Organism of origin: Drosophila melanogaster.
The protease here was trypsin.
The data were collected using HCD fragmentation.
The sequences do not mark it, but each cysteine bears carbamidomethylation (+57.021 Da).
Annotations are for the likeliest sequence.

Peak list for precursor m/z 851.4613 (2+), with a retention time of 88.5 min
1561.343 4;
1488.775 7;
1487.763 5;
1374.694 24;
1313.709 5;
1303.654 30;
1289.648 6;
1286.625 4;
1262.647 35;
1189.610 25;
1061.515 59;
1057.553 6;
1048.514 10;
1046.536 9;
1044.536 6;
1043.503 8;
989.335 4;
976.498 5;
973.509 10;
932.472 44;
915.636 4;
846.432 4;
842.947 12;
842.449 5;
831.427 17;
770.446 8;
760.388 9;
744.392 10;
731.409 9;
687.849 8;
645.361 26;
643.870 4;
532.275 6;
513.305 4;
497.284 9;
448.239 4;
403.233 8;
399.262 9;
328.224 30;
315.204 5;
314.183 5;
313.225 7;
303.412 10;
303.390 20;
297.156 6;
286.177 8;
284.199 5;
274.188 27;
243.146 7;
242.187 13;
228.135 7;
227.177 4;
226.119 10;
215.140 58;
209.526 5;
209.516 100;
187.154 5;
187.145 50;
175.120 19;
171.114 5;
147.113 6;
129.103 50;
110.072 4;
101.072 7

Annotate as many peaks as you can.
{"175.120": "y1", "274.188": "y2", "403.233": "y3", "532.275": "y4", "645.361": "y5", "760.388": "y6", "831.427": "y7", "932.472": "y8", "1061.515": "y9", "1189.610": "y10", "1303.654": "y11", "1374.694": "y12", "687.849": "y12^2", "744.392": "y13^2", "215.140": "b2", "328.224": "b3", "399.262": "b4", "513.305": "b5", "770.446": "b7", "1057.553": "b10", "1043.503": "y9-H2O", "1286.625": "y11-NH3", "187.145": "a2", "842.449": "p-H2O^2", "842.947": "p-NH3^2", "227.177": "int(LL)", "243.146": "int(NK)", "314.183": "int(ANK)"}

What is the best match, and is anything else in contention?
- TLLANKETADLEEVR [very high, 99%]

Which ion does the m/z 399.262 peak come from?
m/z 399.262 is b4: the first 4 residues (TLLA), charge 1+.

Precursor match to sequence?
From the calculated m/z, 851.4545, an error of +8.0 ppm follows.

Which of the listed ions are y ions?
y1, y2, y3, y4, y5, y6, y7, y8, y9, y10, y11, y12 and y13.